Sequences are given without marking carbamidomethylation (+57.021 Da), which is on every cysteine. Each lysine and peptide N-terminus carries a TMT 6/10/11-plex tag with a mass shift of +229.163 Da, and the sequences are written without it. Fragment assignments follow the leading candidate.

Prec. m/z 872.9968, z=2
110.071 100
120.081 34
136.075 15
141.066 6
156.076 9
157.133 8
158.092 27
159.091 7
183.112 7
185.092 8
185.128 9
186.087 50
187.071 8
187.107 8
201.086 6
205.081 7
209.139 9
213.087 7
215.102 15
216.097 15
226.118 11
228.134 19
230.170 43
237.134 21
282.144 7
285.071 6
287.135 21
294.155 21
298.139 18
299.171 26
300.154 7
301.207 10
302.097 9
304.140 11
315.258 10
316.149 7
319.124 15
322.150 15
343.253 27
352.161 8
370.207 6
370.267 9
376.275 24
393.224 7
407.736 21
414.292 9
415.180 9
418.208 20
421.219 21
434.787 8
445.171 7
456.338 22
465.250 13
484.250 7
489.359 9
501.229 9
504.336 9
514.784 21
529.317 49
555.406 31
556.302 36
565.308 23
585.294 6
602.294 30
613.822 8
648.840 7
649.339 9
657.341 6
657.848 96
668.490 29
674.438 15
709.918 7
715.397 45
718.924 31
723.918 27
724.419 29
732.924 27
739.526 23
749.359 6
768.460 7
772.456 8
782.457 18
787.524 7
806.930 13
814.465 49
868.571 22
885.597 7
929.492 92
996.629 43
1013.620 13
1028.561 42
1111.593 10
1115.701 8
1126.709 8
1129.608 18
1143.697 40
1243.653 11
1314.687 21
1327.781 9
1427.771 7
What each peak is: 418.208 = y3, 602.294 = y5, 749.359 = y6, 343.253 = b1, 456.338 = b2, 555.406 = b3, 668.490 = b4, 739.526 = b5, 868.571 = b6, 996.629 = b7, 1143.697 = b8, 1327.781 = b10, 732.924 = b11(2+), 782.457 = b12(2+), 723.918 = b11-H2O(2+), 315.258 = a1, 1115.701 = a8, 304.140 = int(PSH-H2O), 322.150 = int(PSH), 421.219 = int(PSHV), 110.071 = imm. H, 120.081 = imm. F, 136.075 = imm. Y, 230.170 = whole tag, 724.419 = b11-H2O(2+) isotope
Candidate peptides:
* ILVLAEQFPSHVY (confidence 99%)
Modified residues: only the fixed ones
Monoisotopic mass: 1743.9762 Da
Matched intensity: 35%
Bonds covered: 11 of 12
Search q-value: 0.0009

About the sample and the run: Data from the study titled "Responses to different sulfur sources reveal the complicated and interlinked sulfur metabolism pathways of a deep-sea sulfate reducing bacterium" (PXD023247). Source species: Oceanidesulfovibrio marinus. Proteolysis: trypsin. Spectra were recorded on Q Exactive Plus using HCD fragmentation.